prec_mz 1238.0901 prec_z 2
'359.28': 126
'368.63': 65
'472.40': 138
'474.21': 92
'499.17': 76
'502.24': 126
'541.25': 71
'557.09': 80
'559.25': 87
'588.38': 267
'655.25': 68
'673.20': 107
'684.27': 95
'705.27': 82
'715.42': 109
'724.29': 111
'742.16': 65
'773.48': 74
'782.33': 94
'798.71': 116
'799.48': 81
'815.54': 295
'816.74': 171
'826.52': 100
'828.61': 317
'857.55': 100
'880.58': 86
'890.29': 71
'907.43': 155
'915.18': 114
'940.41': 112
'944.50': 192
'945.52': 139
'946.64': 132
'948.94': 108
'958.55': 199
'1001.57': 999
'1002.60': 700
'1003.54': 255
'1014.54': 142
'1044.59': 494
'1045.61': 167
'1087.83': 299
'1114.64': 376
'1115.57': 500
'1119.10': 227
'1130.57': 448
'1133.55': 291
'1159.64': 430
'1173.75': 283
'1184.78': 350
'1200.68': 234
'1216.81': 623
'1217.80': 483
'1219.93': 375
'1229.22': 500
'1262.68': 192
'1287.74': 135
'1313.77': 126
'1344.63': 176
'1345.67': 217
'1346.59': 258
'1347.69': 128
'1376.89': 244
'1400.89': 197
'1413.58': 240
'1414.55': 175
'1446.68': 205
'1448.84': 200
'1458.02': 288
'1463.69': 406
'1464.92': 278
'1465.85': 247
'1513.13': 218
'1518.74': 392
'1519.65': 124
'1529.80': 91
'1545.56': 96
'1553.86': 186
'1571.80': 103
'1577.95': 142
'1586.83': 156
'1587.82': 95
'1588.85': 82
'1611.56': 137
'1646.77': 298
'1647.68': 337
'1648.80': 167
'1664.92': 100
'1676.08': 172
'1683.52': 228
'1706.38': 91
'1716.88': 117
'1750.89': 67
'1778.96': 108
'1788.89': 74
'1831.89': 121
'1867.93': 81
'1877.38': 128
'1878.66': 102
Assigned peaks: 359.28 [y3], 472.40 [y4], 541.25 [b5-H2O], 559.25 [b5], 715.42 [y6], 828.61 [y7], 1044.59 [y9], 1045.61 [y9 M+1], 1115.57 [b19 2+], 1159.64 [y10], 1173.75 [y20 2+], 1229.22 [p-H2O 2+], 1287.74 [y11], 1400.89 [y12], 1413.58 [b12-H2O], 1414.55 [b12-H2O M+1], 1518.74 [b13], 1519.65 [b13 M+1], 1529.80 [y13], 1647.68 [b14], 1648.80 [b14 M+1]
ID: ESGVE(+57.02)EEEELKDSEINEILAR - 0.50; else E(+57.02)SGVEEEEELKDSEINEILAR - 0.10; else none of these - 0.40
The fragments leave the site open.
Observed mass: 2474.166 Da

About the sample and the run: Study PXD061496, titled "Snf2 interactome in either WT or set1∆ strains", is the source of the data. This sample is of Saccharomyces cerevisiae origin. The sample: material: Snf2-GFP affinity purification; extract: GFP nanobody pull-down, in-gel trypsin digest. Proteins were proteolysed with trypsin. Run on Orbitrap Fusion. Fragments were measured at unit resolution, so match them within 0.5 m/z.